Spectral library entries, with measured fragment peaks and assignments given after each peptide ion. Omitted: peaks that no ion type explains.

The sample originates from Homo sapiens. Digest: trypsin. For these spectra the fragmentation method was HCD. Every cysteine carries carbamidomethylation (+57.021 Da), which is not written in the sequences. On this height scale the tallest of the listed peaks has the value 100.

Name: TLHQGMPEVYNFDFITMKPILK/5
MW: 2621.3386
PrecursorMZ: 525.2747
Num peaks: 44
183.149 11 int(PI-CO)
187.144 9 y3^2
199.108 19 int(PE-CO)
211.143 12 int(PI)
227.102 49 int(PE)
234.124 18 int(NF-CO)
235.107 25 int(FD-CO)
260.197 19 y2
262.118 16 int(NF)
263.102 30 int(FD)
266.124 10 int(HQ)
278.113 20 int(YN)
324.228 15 int(PIL)
326.173 18 int(PEV)
352.198 12 b3
383.189 17 b7^2
410.171 12 int(FDF)
415.761 25 y7^2
447.710 27 b8^2
452.322 15 y4-H2O
454.186 8 int(HQGM)
470.333 81 y4
472.300 16 y8^2
480.256 9 b4
497.246 17 b9^2
537.276 27 b5
545.837 33 y9^2
598.428 26 y5
603.354 31 y10^2
640.327 10 a6
650.310 10 b6-H2O
651.298 8 b6-NH3
668.318 87 b6
676.885 31 y11^2
725.397 14 y12-NH3^2
729.467 28 y6
733.908 20 y12^2
812.509 8 y7-H2O
830.516 100 y7
894.412 85 b8
943.599 28 y8
993.478 25 b9
1090.667 11 y9
1205.689 11 y10
Probability correct: 0.99

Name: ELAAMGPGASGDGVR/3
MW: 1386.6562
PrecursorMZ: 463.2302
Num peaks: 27
175.121 18 y1
212.105 11 int(GPG)
215.141 34 a2
225.125 8 b2-H2O
226.121 8 int(PGA)
243.136 14 b2
283.143 9 int(GPGA)
296.163 38 b3-H2O
331.212 68 y3
367.201 44 b4-H2O
399.201 24 y9-H2O^2
408.207 51 y9^2
427.714 20 y10-H2O^2
436.719 12 y10^2
446.241 22 y4
498.245 9 b5-H2O
503.261 69 y5
555.265 17 b6-H2O
564.276 8 y13-H2O^2
573.276 21 b6
590.295 100 y6
661.329 25 y7
700.348 15 y8-H2O
718.356 74 y8
727.348 8 b8
815.409 18 y9
872.425 24 y10
Probability correct: 0.99

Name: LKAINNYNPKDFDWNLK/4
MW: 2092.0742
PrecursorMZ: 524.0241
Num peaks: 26
120.081 98 immonium F
129.102 92 y1-H2O
130.086 12 y1-NH3
136.075 100 immonium Y
147.112 19 y1
157.133 18 int(AI-CO)
159.091 42 immonium W
185.128 11 int(AI)
226.154 14 int(PK)
228.133 10 int(IN)
242.185 18 b2
260.195 11 y2
313.222 6 b3
341.180 6 int(PKD)
374.238 14 y3
533.270 12 y8^2
560.319 28 y4
581.794 61 y9^2
603.276 9 int(PKDFD)
630.307 10 y10-NH3^2
637.369 18 b6-NH3
638.816 27 y10^2
654.391 54 b6
675.345 18 y5
822.413 11 y6
937.430 35 y7
Probability correct: 0.99